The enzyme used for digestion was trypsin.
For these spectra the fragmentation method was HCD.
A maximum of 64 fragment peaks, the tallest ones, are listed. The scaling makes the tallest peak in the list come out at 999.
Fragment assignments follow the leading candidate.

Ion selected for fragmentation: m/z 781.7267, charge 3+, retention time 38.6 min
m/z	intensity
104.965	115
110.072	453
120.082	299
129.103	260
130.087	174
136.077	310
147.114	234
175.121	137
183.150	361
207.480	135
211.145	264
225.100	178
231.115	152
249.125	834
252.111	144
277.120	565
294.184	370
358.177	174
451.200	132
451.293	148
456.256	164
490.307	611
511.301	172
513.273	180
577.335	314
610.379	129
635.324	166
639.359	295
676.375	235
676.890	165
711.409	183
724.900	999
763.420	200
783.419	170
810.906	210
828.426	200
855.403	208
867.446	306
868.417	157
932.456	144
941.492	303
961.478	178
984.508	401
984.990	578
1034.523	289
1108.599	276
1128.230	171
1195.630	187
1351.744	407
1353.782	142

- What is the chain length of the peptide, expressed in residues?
  Peptide length = 20 residues.

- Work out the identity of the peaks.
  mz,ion
147.114,y1
511.301,y4
610.379,y5
711.409,y6
1108.599,y9
1195.630,y10
810.906,y14++
867.446,y15++
984.508,y17++
277.120,b2
129.103,y1-H2O
130.087,y1-NH3
932.456,y16-NH3++
358.177,b3-H2O
249.125,a2
110.072,immonium H
120.082,immonium F
136.077,immonium Y

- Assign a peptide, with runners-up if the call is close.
  EFVSFLNSSHSPYHTVHNIK
Assignment confidence: very strong
Close rivals: none in contention

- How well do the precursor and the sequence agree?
  Compared with the calculated m/z (781.7221), the error amounts to +5.9 ppm.